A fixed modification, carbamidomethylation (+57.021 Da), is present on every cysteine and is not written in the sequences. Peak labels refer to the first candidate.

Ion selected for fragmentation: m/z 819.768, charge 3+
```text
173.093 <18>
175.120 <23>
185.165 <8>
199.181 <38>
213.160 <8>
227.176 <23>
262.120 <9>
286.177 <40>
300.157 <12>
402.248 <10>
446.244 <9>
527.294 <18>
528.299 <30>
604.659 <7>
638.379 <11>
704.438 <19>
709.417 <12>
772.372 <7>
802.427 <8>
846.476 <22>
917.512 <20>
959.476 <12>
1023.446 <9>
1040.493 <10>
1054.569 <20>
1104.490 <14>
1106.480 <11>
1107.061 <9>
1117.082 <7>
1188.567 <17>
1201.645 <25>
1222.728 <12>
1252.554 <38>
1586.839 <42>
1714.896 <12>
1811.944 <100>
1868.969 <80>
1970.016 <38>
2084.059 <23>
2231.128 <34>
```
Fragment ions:
m/z 175.120: y1
m/z 185.165: int VL-CO
m/z 199.181: a2
m/z 213.160: int VL
m/z 227.176: b2
m/z 262.120: int FN
m/z 402.248: y4
m/z 638.379: y6
m/z 709.417: y7
m/z 846.476: y8
m/z 917.512: y9
m/z 1054.569: y10
m/z 1107.061: y22-H2O^2+
m/z 1201.645: y11
m/z 1586.839: y15
m/z 1714.896: y17
m/z 1811.944: y18
m/z 1868.969: y19
m/z 1970.016: y20
m/z 2084.059: y21
m/z 2231.128: y22
Peptide call: IIFNTGPGAGQTVFHAHAHVLGGR - very strong
Modified residues: none; Formula: C111H169N35O29; Intensity explained: 65%; Precursor neutral mass: 2456.282 Da; Residues whose order the peaks leave open: G8-A9, G10-V13, H19-V20, L21-G23

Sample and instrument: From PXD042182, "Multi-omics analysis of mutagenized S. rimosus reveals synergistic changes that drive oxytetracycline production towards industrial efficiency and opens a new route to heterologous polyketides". The sample derives from Streptomyces rimosus subsp. rimosus. Recorded for this sample: material: cells. Protein digestion was performed with trypsin. Analysis was carried out on Q Exactive HF. Where isotope peaks gave a fragment's charge, it was converted to its singly charged m/z.